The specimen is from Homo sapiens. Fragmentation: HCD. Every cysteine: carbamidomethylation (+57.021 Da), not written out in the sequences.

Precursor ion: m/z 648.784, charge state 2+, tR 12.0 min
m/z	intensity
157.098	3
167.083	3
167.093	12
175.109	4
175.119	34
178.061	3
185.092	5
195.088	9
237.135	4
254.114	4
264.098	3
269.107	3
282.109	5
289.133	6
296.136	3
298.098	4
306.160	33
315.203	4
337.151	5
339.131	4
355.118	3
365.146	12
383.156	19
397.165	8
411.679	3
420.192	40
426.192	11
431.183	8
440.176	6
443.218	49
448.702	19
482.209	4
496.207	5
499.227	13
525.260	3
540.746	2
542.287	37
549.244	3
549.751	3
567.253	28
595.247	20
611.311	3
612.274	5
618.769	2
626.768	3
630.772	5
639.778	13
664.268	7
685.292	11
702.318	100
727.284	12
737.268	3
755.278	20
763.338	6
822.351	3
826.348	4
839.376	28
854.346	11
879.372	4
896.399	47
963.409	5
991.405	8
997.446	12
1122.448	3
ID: (pyro)-QSTTGHCVHMR - very strong
Modified residues: cyclisation to pyroglutamate on the N-terminus
Calculated monoisotopic mass: 1295.5499 Da
Intensity explained: 87%
Measured neutral mass: 1295.553 Da
Stretches of unproven order: Q1-S2
Explained peaks: y5 702.318; y3 443.218; y7 896.399; y6++ 420.192; y4 542.287; y1 175.119; y2 306.160; a6 567.253; y6 839.376; b7 755.278; b6 595.247; b4-H2O 383.156; y7++ 448.702; prec-H2O++ 639.778; y8++ 499.227; internal GH-CO 167.093; a7 727.284; y8 997.446; y5-NH3 685.292; y3-NH3 426.192; b8 854.346; internal GH 195.088; b9 991.405; internal HCV 397.165; y2-NH3 289.133; b5-H2O 440.176; b3-H2O 282.109; a9 963.409; b9++ 496.207; y7-NH3 879.372; internal HC 298.098; a8 826.348; internal VH 237.135; internal HM 269.107; y4-NH3 525.260; y6-NH3 822.351; y9++ 549.751; b10 1122.448; internal TGH 296.136; internal GHC 355.118; y6-NH3++ 411.679; b7-H2O 737.268; y9-H2O++ 540.746